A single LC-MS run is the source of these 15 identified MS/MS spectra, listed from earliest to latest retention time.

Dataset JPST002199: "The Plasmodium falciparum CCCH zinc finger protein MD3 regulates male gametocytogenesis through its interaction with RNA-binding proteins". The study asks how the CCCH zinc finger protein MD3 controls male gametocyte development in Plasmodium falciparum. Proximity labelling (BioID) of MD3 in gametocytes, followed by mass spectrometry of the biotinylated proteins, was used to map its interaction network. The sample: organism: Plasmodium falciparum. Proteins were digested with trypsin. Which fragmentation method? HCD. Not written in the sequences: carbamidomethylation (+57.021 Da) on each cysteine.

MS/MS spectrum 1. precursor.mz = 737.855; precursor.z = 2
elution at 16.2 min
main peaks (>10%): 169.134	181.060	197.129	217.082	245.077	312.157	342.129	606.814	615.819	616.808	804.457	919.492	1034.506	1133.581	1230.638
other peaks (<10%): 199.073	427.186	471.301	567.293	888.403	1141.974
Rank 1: DEPVDDNTSNKLK (confidence 90%)
Ions assigned: 804.46: y7, 919.49: y8, 1034.51: y9, 1133.58: y10, 567.29: y10²⁺, 1230.64: y11, 615.82: y11²⁺, 245.08: b2, 342.13: b3, 606.81: y11-H2O²⁺, 217.08: a2, 169.13: int PV-CO, 197.13: int PV, 312.16: int PVD

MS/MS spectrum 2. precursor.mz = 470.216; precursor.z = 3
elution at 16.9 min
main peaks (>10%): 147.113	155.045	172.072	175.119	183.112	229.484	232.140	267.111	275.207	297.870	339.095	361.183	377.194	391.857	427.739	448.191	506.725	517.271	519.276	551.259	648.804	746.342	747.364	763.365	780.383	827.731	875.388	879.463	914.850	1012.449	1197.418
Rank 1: GNDNEVNFEDKK (confidence 99%)
Ions assigned: 147.11: y1, 275.21: y2, 519.28: y4, 780.38: y6, 879.46: y7, 172.07: b2, 763.37: y6-NH3, 155.05: b2-NH3

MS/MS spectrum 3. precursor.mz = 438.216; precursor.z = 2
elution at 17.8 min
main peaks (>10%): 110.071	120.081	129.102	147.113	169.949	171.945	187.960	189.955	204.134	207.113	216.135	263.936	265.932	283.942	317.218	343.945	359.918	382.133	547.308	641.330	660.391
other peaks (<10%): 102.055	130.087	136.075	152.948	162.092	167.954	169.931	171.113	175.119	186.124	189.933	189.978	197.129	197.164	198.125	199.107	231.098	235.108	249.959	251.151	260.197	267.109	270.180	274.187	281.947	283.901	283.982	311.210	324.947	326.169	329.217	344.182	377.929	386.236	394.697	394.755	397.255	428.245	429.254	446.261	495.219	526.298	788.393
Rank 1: SFDEHLK (confidence 90%)
Ions assigned: 147.11: y1, 260.20: y2, 397.26: y3, 526.30: y4, 641.33: y5, 788.39: y6, 394.70: y6²⁺, 235.11: b2, 129.10: y1-H2O, 130.09: y1-NH3, 207.11: a2, 102.06: imm(E), 110.07: imm(H), 120.08: imm(F)
Likely interfering peptide: SKLTELGK [z=2] - 204.13: y2, 216.14: b2, 317.22: y3, 329.22: b3, 446.26: y4, 547.31: y5, 660.39: y6

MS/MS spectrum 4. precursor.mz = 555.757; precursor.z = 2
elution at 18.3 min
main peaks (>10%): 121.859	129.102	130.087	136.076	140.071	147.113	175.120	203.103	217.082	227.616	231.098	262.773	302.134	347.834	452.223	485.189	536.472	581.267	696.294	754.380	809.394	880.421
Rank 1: TEAIDEYNR (confidence 99%)
Ions assigned: 175.12: y1, 452.22: y3, 581.27: y4, 696.29: y5, 809.39: y6, 880.42: y7, 231.10: b2, 302.13: b3, 203.10: a2, 136.08: imm(Y)

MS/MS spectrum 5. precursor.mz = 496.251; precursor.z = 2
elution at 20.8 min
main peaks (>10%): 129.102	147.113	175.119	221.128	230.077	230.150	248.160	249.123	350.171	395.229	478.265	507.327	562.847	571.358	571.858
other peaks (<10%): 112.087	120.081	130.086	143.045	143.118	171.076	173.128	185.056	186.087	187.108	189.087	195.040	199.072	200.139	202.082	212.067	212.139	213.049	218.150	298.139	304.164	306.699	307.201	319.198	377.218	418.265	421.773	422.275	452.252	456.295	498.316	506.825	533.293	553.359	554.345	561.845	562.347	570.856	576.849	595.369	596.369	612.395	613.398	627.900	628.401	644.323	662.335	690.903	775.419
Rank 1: ESLEDVTAK (confidence 90%)
Ions assigned: 147.11: y1, 218.15: y2, 319.20: y3, 418.27: y4, 533.29: y5, 662.34: y6, 775.42: y7, 129.10: y1-H2O, 130.09: y1-NH3, 200.14: y2-H2O, 644.32: y6-H2O, 199.07: b2-H2O, 189.09: a2

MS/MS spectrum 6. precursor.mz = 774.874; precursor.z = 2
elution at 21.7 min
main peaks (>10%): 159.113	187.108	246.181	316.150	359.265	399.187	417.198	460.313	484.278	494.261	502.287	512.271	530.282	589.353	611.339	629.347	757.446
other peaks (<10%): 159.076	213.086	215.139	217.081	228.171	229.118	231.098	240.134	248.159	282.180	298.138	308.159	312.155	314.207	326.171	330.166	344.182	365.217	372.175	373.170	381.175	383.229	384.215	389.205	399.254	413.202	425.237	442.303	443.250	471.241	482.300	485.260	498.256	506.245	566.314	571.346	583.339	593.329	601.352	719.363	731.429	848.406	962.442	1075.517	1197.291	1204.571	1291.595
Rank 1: ASVSEINENVEETK (confidence 90%)
Ions assigned: 248.16: y2, 506.25: y4, 719.36: y6, 848.41: y7, 962.44: y8, 1075.52: y9, 1204.57: y10, 1291.60: y11, 159.08: b2, 240.13: b3-H2O

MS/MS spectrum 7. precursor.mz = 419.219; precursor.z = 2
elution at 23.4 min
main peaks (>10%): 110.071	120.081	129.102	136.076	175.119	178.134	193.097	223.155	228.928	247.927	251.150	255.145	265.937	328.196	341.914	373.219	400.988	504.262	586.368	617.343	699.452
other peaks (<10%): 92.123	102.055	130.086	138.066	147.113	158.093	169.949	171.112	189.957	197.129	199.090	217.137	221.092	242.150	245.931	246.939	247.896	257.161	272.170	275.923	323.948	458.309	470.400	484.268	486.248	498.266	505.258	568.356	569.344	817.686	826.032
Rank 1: GYIMTPR (confidence 99%)
Ions assigned: 175.12: y1, 272.17: y2, 373.22: y3, 504.26: y4, 617.34: y5, 221.09: b2, 158.09: y1-NH3, 255.15: y2-NH3, 486.25: y4-H2O, 193.10: a2, 136.08: imm(Y)

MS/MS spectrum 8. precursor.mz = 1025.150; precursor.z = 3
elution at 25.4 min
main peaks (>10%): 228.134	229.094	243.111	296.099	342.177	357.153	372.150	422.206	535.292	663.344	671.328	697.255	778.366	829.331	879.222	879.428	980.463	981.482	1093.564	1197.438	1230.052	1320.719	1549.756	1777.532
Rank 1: INNQENNNNNNNKNNNIITTDQIGSMK (confidence 90%)
Ions assigned: 422.21: y4, 535.29: y5, 663.34: y6, 778.37: y7, 879.43: y8, 980.46: y9, 1093.56: y10, 228.13: b2, 342.18: b3, 229.09: int NN, 243.11: int NQ, 357.15: int NNQ, 372.15: int NQE

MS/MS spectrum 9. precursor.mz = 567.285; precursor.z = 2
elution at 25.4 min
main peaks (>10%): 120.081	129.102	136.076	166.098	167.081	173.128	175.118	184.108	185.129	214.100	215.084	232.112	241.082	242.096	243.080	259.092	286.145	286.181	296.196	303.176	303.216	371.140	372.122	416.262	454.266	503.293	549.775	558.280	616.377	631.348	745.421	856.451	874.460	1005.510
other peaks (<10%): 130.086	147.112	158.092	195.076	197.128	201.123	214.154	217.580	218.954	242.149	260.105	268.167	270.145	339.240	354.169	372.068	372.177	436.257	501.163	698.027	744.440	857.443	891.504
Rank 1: QMEELSLQR (confidence 99%)
Ions assigned: 175.12: y1, 303.18: y2, 416.26: y3, 503.29: y4, 616.38: y5, 745.42: y6, 874.46: y7, 1005.51: y8, 260.11: b2, 158.09: y1-NH3, 856.45: y7-H2O, 857.44: y7-NH3, 242.10: b2-H2O, 243.08: b2-NH3, 371.14: b3-H2O, 372.12: b3-NH3, 501.16: b4-NH3, 232.11: a2, 558.28: prec-H2O²⁺, 173.13: int LS-CO, 201.12: int LS, 214.15: int LQ-CO, 241.08: int EE-H2O, 242.15: int LQ, 259.09: int EE, 372.18: int EEL

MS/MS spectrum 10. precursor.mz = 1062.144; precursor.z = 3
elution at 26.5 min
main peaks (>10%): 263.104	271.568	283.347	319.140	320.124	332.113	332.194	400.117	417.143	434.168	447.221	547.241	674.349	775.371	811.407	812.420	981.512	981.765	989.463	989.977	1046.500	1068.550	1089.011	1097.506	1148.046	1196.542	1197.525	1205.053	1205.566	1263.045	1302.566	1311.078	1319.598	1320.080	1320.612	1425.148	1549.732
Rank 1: NGFDLNDDTTNSNNLGEGTHSAVHNLDGQK (confidence 90%)
Ions assigned: 332.19: y3, 447.22: y4, 674.35: y6, 811.41: y7, 981.51: y9, 1068.55: y10, 1549.73: y15, 775.37: y15²⁺, 989.46: y19²⁺, 1046.50: y20²⁺, 1205.05: y23²⁺, 1319.60: y25²⁺, 319.14: b3, 434.17: b4, 1196.54: y23-NH3²⁺, 1311.08: y25-NH3²⁺, 1425.15: y27-NH3²⁺, 417.14: b4-NH3, 263.10: int FD, 320.12: int GFD

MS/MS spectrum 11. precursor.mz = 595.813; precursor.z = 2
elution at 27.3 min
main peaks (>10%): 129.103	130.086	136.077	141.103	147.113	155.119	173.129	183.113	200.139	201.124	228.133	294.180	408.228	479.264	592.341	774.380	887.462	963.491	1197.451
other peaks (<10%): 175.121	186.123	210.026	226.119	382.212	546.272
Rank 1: NINEQIANFK (confidence 99%)
Ions assigned: 147.11: y1, 294.18: y2, 408.23: y3, 479.26: y4, 592.34: y5, 963.49: y8, 228.13: b2, 129.10: y1-H2O, 130.09: y1-NH3, 200.14: a2

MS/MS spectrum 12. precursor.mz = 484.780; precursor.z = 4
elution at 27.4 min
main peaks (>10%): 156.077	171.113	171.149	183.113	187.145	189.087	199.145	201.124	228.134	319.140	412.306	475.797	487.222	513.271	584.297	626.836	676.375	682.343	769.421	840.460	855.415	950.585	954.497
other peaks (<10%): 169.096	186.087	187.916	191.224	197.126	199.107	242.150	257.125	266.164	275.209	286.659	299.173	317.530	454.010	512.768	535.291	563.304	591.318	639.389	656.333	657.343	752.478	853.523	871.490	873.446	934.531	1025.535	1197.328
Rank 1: DTNRITATLPTINHLKK (confidence 90%)
Ions assigned: 275.21: y2, 639.39: y5, 752.48: y6, 853.52: y7, 950.59: y8, 475.80: y8²⁺, 317.53: y8³⁺, 487.22: b4, 873.45: b8, 855.42: b8-H2O, 584.30: b11-NH3²⁺, 189.09: a2, 676.38: int PTINHL

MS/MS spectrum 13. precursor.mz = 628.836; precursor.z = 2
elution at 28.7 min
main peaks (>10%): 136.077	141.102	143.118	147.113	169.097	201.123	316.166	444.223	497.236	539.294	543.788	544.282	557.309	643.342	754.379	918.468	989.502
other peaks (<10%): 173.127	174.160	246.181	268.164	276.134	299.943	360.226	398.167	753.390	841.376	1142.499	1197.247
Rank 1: GLPAFQPGENVK (confidence 99%)
Ions assigned: 147.11: y1, 246.18: y2, 360.23: y3, 643.34: y6, 918.47: y8, 989.50: y9, 543.79: y10²⁺, 268.16: b3, 753.39: y7-H2O, 754.38: y7-NH3, 143.12: a2, 141.10: int PA-CO, 169.10: int PA, 276.13: int FQ, 316.17: int PAF, 398.17: int PGEN, 444.22: int PAFQ, 497.24: int PGENV

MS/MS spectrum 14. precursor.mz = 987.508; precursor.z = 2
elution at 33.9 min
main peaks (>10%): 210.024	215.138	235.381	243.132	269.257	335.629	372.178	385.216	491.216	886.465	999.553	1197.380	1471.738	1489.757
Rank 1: IEELPTEYITTADIHTK (confidence 90%)
Ions assigned: 385.22: y3, 886.47: y8, 999.55: y9, 1489.76: y13, 243.13: b2, 372.18: b3, 1471.74: y13-H2O, 215.14: a2, 491.22: int PTEY

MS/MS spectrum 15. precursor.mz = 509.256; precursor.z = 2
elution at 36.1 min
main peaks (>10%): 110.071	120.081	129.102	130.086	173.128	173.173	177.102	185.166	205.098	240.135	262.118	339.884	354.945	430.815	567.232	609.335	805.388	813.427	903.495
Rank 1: GFGFVSFEK (confidence 90%)
Ions assigned: 609.34: y5, 813.43: y7, 205.10: b2, 262.12: b3, 129.10: y1-H2O, 130.09: y1-NH3, 177.10: a2, 120.08: imm(F)